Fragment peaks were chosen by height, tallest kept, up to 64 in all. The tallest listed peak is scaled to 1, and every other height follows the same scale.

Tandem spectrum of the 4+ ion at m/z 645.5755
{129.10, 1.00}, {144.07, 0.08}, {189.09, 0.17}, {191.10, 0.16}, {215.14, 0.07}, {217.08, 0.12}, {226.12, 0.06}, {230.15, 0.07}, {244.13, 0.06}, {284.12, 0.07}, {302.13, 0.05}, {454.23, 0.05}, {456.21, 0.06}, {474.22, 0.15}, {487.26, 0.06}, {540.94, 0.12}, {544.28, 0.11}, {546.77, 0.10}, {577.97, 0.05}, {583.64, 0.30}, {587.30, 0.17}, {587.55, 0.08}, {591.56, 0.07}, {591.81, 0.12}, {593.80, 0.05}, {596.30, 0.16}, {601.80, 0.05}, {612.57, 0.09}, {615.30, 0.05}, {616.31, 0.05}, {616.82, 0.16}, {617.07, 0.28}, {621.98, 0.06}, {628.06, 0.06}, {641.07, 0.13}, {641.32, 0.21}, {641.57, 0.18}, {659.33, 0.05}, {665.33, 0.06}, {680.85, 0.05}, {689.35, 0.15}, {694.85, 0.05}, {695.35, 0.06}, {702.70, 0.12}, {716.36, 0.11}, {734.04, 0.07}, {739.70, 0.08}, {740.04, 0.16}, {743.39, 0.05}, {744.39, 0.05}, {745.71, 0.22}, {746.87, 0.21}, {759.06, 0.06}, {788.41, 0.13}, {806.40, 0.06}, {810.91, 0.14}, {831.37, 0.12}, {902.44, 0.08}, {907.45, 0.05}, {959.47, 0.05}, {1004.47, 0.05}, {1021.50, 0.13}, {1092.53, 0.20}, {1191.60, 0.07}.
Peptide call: DTKEIEDKKDSVVANTERSKDTA 99%
Modifications: none
Monoisotopic mass: 2578.2722 Da
Precursor error: +0.3 ppm
Cleavages seen: 16 of 22
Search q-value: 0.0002
Order not fixed by the main ion series: S11-V12, E17-D21, T22-A23
Fragment matches:
189.09 a2
191.10 y2
217.08 b2
230.15 internal-TK
244.13 internal-DK
284.12 internal-DSV-H2O
302.13 internal-DSV
454.23 y8^2
456.21 b4-H2O
474.22 b4
487.26 internal-RSKD
540.94 y15^3
544.28 b9^2
546.77 y10^2
583.64 y16^3
587.30 b5
591.56 y21^4
591.81 y21^4 M+1
596.30 y11^2
601.80 b10^2
616.82 y22^4
617.07 y22^4 M+1
621.98 y17^3
641.07 precursor-H2O^4
641.32 precursor-NH3^4
641.57 precursor-NH3^4 M+1
689.35 y13^2
694.85 b12^2
695.35 b12^2 M+1
702.70 y19^3
744.39 b13^2
745.71 y20^3
746.87 y14^2
788.41 y21^3
806.40 y7
810.91 y15^2
831.37 b7
907.45 y8
959.47 b8
1004.47 y9-NH3
1021.50 y9
1092.53 y10
1191.60 y11

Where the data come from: organism=Trichoplusia ni. Conditions of this sample: strain: High Five cells; material: purified recombinant human UBR4/KCMF1/CALM1 complex with copurified insect proteins; extract: HisTrap affinity and size-exclusion purification. Peptides were generated by digestion with Asp-N. The spectra come from Orbitrap Exploris 480, and fragmentation was by HCD.